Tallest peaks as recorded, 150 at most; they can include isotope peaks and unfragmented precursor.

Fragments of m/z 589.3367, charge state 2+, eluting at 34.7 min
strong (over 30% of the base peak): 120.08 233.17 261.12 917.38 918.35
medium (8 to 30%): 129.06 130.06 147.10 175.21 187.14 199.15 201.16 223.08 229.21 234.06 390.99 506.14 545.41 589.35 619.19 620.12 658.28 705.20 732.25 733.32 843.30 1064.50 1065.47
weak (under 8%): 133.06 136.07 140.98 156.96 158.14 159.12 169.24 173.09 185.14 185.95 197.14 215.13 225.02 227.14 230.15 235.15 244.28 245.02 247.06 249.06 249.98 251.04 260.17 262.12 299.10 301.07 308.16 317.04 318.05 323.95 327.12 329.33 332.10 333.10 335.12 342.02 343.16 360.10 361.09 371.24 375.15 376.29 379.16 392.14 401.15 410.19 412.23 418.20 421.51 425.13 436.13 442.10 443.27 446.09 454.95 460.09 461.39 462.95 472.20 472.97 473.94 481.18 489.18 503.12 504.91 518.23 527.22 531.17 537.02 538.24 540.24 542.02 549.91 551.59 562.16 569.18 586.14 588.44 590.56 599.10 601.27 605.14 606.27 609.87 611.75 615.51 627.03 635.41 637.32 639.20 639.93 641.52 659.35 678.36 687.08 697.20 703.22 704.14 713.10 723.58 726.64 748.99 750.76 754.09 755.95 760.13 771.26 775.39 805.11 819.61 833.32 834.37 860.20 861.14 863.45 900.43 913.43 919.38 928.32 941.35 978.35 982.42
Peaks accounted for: y1 +K = 147.10; y2 +L = 260.17; y3 +M = 390.99; y4 +D = 506.14; y5 +L = 619.19; y6 +L = 732.25; y8 +GQ = 917.38; y9 +F = 1064.50; b2 +LF = 261.12; b3 +G = 318.05; b4 +Q = 446.09; y1-H2O = 129.06; y1-NH3 = 130.06; y7-NH3 = 843.30; a2 = 233.17; imm(F) = 120.08; y5 isotope = 620.12; y6 isotope = 733.32; y9 isotope = 1065.47
Peptide candidates:
1) LFGQLLDMLK, 0.99
PTMs: none | Chemical formula: C55H92N12O14S | Share of listed intensity explained: 39% | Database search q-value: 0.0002 | From protein: RNA helicase aquarius (salsa, Q7KSN8) | Species: Drosophila melanogaster | Precursor neutral mass: 1176.659 Da

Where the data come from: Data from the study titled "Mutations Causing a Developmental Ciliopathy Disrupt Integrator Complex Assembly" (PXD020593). The study covers Drosophila melanogaster and Homo sapiens. Proteolytic enzyme: trypsin. Mass spectrometer: Orbitrap Fusion. Expect fragment mass errors of up to 0.5 m/z.